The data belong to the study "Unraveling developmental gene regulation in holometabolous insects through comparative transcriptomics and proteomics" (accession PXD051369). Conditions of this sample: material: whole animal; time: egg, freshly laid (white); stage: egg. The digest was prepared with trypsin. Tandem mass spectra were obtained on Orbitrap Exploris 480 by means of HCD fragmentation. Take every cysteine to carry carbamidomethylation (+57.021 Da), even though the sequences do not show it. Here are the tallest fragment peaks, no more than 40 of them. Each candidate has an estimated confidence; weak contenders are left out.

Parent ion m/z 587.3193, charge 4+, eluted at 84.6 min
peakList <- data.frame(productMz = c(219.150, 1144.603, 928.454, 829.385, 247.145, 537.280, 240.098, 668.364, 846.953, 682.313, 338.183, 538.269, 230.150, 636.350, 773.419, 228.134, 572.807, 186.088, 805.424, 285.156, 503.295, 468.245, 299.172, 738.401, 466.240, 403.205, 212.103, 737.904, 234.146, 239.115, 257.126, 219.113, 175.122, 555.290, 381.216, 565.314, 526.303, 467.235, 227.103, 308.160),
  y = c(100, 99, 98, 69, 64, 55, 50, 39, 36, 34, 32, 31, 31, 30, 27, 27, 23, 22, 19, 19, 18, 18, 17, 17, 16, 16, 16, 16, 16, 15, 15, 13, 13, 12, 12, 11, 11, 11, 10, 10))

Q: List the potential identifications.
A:
1) QQINAVFATTKPEIHSLSFSK (very strong)

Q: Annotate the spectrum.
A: internal VF-28 at 219.150 | y10 at 1144.603 | internal VF at 247.145 | b5-18 at 537.280 | b2-17 at 240.098 | y6 at 668.364 | y15^2 at 846.953 | internal IHS at 338.183 | b5-17 at 538.269 | internal TK at 230.150 | b6-18 at 636.350 | y14^2 at 773.419 | internal IN at 228.134 | y10^2 at 572.807 | internal NA at 186.088 | y7 at 805.424 | internal NAV at 285.156 | y4 at 468.245 | internal INA at 299.172 | y13^2 isotope at 738.401 | b4-18 at 466.240 | y13^2 at 737.904 | y2 at 234.146 | b2-18 at 239.115 | b2 at 257.126 | internal FA at 219.113 | b5 at 555.290 | y3 at 381.216 | internal PE at 227.103